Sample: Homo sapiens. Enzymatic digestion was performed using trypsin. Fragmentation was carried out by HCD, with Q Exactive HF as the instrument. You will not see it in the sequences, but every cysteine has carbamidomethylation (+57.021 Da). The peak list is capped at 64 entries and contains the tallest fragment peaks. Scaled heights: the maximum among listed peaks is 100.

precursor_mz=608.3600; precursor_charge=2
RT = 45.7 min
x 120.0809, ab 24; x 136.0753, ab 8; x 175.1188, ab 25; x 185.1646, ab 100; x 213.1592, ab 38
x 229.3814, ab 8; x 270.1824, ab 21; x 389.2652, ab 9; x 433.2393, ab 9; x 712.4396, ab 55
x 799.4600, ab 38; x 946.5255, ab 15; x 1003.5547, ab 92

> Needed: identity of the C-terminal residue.
Residue: arginine (R).

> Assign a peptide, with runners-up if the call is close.
VLGFSPVIIDR
Estimated probability: 0.99
Not ruled out: none in contention

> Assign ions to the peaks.
185.16 a(2), 1003.55 y(9), 712.44 y(6), 213.16 b(2), 799.46 y(7), 175.12 y(1), 120.08 immonium F, 270.18 b(3), 946.53 y(8)